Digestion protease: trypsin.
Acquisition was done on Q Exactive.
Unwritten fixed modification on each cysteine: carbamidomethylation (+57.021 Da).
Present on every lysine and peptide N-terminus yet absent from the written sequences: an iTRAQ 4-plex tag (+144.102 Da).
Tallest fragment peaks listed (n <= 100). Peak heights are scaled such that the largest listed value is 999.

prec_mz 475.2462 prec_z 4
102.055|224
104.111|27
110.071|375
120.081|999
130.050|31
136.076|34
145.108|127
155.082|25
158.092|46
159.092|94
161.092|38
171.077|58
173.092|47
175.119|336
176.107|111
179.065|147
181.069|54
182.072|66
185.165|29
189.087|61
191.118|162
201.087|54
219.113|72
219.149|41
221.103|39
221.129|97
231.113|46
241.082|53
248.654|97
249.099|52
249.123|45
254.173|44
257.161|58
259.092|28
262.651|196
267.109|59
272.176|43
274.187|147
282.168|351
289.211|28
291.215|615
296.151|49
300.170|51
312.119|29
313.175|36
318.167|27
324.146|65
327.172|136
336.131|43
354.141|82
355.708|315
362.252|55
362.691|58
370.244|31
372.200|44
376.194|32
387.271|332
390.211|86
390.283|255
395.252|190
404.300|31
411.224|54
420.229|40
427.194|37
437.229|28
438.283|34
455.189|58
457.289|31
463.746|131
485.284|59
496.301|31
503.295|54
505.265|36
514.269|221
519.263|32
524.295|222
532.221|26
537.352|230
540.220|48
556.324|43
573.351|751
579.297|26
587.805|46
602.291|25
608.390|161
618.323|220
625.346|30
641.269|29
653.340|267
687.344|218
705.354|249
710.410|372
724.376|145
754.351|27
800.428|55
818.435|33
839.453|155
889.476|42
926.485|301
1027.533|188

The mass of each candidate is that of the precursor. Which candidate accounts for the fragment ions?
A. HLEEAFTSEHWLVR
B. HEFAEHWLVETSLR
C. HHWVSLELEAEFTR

Option A.

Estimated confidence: high, 99%
Peak assignments:
y1 175.119
y2 274.187
y3 387.271
y4 573.351
y5 710.410
y5(2+) 355.708
y6 839.453
y6(2+) 420.229
y7 926.485
y7(2+) 463.746
y8 1027.533
y8(2+) 514.269
y9(2+) 587.805
b1 282.168
b2 395.252
b3 524.295
b3(2+) 262.651
b4 653.340
b4(2+) 327.172
b5 724.376
b5(2+) 362.691
y1-NH3 158.092
y2-NH3 257.161
y3-NH3 370.244
y4-NH3 556.324
y6-H2O(2+) 411.224
y8-H2O(2+) 505.265
b4-H2O(2+) 318.167
a1 254.173
a3 496.301
a4 625.346
int TS-CO 161.092
int TS-H2O 171.077
int EA-CO 173.092
int TS 189.087
int AF-CO 191.118
int EA 201.087
int AF 219.113
int FT-CO 221.129
int FT-H2O 231.113
int EE-H2O 241.082
int EH-H2O 249.099
int FT 249.123
int EE 259.092
int EH 267.109
int WL-CO 272.176
int HW-CO 296.151
int WL 300.170
int HW 324.146
int SEH-H2O 336.131
int SEH 354.141
int HWL 437.229
int TSEH 455.189
int SEHW 540.220
Imm-E 102.055
Imm-H 110.071
Imm-F 120.081
Imm-W 159.092
intact tag 145.108